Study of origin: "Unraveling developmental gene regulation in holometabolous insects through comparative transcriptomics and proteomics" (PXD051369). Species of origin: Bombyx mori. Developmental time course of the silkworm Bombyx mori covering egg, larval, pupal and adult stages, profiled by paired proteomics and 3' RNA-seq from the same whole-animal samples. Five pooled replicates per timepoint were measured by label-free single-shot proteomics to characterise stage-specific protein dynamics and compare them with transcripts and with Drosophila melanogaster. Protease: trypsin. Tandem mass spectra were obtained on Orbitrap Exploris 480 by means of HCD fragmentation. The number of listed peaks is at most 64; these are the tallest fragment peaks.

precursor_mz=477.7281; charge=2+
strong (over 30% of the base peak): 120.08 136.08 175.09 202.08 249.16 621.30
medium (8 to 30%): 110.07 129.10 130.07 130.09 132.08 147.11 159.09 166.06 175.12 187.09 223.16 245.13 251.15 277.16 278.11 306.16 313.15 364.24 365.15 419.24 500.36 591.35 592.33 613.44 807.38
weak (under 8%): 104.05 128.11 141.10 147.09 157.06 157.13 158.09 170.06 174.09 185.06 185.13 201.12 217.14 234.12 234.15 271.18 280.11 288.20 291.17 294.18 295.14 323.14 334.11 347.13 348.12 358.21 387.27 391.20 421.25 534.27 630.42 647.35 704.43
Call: FWSDMLR (confident)
Modified residues: none; Elemental formula: C44H63N11O11S; Monoisotopic mass: 953.4429 Da; Share of listed intensity explained: 34%; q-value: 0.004; Organism: Bombyx mori; Measured neutral mass: 953.442 Da; Residues the ladder does not order: none
Annotated peaks: {"M immonium": 104.05, "F immonium": 120.08, "y1-NH3": 158.09, "W immonium": 159.09, "y1": 175.12, "y2-NH3": 271.18, "y2": 288.20, "a2": 306.16, "int SDM": 334.11, "y3": 419.24, "y4": 534.27, "y5": 621.30, "y6": 807.38}